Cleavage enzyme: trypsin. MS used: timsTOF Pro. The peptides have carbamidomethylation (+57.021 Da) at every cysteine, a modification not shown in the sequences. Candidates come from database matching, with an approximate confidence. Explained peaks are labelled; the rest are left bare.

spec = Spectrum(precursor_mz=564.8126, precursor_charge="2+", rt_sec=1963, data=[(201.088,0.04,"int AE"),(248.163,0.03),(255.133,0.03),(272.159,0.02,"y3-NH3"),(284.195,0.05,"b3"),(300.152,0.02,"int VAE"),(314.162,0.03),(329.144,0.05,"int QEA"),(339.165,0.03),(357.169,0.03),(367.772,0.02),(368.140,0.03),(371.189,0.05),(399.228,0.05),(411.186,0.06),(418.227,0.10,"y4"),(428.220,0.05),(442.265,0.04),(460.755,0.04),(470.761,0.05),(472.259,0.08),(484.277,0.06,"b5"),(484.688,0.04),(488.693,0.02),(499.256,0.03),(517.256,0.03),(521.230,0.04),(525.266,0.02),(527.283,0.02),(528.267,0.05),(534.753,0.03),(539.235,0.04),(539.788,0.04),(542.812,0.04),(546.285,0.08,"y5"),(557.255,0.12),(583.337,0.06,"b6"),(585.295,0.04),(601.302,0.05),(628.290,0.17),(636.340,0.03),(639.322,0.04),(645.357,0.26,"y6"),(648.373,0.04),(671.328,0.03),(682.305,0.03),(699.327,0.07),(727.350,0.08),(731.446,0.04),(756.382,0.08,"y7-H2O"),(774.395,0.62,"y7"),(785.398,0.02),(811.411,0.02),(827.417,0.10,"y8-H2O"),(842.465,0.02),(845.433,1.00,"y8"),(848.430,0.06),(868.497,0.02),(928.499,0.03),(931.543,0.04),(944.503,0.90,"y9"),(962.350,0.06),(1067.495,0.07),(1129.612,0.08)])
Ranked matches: {"AIVAEVQEAAK": "very strong"}
Modified residues: none | Molecular formula: C49H85N13O17 | Calculated mass: 1127.6186 Da | Backbone bonds with an ion: 6 of 10 | Residues whose order the peaks leave open: A1-I2, E8-K11